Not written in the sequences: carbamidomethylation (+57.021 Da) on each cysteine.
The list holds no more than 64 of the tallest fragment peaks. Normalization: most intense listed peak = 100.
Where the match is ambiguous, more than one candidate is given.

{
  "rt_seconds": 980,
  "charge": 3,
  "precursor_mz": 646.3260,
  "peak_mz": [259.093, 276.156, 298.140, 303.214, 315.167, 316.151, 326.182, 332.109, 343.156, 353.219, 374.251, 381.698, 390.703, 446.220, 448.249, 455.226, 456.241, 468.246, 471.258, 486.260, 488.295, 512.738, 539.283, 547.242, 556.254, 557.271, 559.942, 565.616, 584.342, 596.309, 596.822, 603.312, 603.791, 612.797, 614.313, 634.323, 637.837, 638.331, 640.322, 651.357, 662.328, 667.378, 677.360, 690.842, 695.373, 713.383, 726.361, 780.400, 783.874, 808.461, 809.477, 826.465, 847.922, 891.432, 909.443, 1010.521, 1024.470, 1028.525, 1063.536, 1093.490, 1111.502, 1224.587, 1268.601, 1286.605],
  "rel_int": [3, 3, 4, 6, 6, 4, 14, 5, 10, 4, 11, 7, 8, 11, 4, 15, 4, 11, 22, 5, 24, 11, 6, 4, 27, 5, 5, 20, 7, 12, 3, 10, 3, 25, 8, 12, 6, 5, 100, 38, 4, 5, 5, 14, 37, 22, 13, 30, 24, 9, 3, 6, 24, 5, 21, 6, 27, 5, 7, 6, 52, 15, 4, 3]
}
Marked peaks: 640.322 -> parent-H2O+++ | 1111.502 -> y9 | 651.357 -> y5 | 695.373 -> b7-H2O | 780.400 -> y6 | 556.254 -> y9++ | 1024.470 -> y8 | 612.797 -> y10++ | 783.874 -> y14++ | 488.295 -> y4 | 847.922 -> y15++ | 713.383 -> b7 | 909.443 -> y7 | 565.616 -> y15+++ | 1224.587 -> y10 | 455.226 -> y7++ | 690.842 -> y12++ | 326.182 -> y5++ | 726.361 -> y13++ | 596.309 -> b6-H2O | 468.246 -> b4-H2O | 446.220 -> y7-H2O++ | 512.738 -> y8++ | 374.251 -> y3 | 603.312 -> y16+++ | 808.461 -> b8-H2O | 614.313 -> b6 | 390.703 -> y6++ | 381.698 -> y6-H2O++ | 826.465 -> b8 | 303.214 -> y2 | 315.167 -> int KDA | 1093.490 -> y9-H2O | 1010.521 -> b10-H2O | 539.283 -> b5-H2O | 332.109 -> int SDE | 486.260 -> b4 | 1028.525 -> b10 | 891.432 -> y7-H2O | 353.219 -> b3-H2O | 298.140 -> int LSD-H2O | 448.249 -> b9-H2O++ | 316.151 -> int LSD | 1268.601 -> b12-H2O | 662.328 -> y11++ | 1286.605 -> b12 | 259.093 -> int EE | 603.791 -> y10-H2O++
Assignment: ELKDAGVLSDEEYNAKR
Conf.: 0.99
Molecular formula: C82H133N23O31; Calculated mass: 1935.9538 Da; Matched intensity: 87%; Source protein: Antifreeze protein (MXAN_5582, Q1D0V2); Residues whose order the peaks leave open: K16-R17

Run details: The sample was obtained from Myxococcus xanthus DK 1622. Experimental condition: strain: DK1622 background; material: cells. Protease for the digest: trypsin. The instrument was Orbitrap Exploris 480, and the fragmentation method was HCD.